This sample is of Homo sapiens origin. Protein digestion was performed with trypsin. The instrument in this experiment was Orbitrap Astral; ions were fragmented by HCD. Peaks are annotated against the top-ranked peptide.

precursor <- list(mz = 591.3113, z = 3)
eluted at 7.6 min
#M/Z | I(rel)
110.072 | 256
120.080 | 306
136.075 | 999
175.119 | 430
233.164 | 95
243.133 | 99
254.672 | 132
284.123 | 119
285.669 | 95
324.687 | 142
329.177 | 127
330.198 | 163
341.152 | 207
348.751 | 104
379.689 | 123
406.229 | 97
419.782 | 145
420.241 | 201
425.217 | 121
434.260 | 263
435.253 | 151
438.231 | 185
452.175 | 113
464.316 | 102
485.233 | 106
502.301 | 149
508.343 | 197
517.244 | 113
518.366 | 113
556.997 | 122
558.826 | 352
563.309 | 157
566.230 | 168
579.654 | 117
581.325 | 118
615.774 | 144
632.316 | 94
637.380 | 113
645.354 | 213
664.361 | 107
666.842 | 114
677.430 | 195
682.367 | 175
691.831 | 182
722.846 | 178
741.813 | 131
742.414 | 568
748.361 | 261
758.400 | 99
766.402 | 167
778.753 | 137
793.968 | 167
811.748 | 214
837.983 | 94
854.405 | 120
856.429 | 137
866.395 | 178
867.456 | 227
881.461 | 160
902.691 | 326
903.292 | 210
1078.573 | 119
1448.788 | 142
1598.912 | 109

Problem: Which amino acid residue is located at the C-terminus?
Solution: Arginine, i.e. R.

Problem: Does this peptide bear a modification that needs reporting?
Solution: Yes. To report: a TMTpro tag on the N-terminus.

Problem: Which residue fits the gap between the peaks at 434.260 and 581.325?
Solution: gap=147.065; residue=phenylalanine (F); residue mass=147.068

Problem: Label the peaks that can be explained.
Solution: {"175.119": "y1", "645.354": "y5", "742.414": "y6", "434.260": "b1", "581.325": "b2", "682.367": "b3", "867.456": "b5", "563.309": "b2-H2O", "664.361": "b3-H2O", "120.080": "Imm-F", "136.075": "Imm-Y"}

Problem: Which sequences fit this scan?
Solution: (+304.21)-EFTANYPEEIVR
P(correct): 99%

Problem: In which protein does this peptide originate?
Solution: ABC-type organic anion transporter ABCA8 (ABCA8, O94911), residues 115 to 126.

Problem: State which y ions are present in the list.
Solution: y1, y5 and y6.

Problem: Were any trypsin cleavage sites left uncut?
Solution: Zero missed sites.